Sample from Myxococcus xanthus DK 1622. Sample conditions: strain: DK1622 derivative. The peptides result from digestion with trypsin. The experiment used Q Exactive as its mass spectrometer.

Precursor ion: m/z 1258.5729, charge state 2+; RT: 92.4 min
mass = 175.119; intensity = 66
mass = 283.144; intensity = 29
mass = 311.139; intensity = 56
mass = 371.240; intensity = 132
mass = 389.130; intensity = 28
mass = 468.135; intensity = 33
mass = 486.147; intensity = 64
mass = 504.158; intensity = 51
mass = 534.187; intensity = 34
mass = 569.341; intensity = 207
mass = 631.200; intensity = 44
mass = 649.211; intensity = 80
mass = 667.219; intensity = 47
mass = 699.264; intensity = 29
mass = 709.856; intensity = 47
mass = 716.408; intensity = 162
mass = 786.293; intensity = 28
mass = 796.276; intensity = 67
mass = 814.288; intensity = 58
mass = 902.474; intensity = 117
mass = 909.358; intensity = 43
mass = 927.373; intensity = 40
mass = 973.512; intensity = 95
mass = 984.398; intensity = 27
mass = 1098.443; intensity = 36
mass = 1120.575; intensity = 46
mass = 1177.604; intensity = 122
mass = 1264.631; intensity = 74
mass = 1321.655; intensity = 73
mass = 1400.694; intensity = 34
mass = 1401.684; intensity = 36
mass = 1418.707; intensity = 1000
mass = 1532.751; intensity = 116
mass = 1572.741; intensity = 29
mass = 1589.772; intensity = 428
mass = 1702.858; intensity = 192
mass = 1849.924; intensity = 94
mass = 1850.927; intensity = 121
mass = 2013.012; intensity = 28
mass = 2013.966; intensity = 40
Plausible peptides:
1. DDGN[Deamidated]TYFLGNPGSGFAGEFPTPVR | 0.90
Mods: deamidation on N4
Calculated mass: 2515.1292 Da
Share of listed intensity explained: 95%
Cleavages seen: 16 of 23
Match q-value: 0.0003
Measured neutral mass: 2515.131 Da
Order taken from the database: D1-T5, G17-E18, P20-T21, P22-V23
Annotation: y1 at 175.119, int. YF-CO at 283.144, int. YF at 311.139, y3 at 371.240, int. DGN[Deamidated]T at 389.130, b5-H2O at 486.147, b5 at 504.158, y5 at 569.341, b6-H2O at 649.211, b6 at 667.219, y14²⁺ at 709.856, y6 at 716.408, a7 at 786.293, b7-H2O at 796.276, b7 at 814.288, y8 at 902.474, b8-H2O at 909.358, b8 at 927.373, y9 at 973.512, b9 at 984.398, b10 at 1098.443, y10 at 1120.575, y11 at 1177.604, y12 at 1264.631, y13 at 1321.655, y14-H2O at 1400.694, y14-NH3 at 1401.684, y14 at 1418.707, y15 at 1532.751, y16-NH3 at 1572.741, y16 at 1589.772, y17 at 1702.858, y18 at 1849.924, y18 iso1 at 1850.927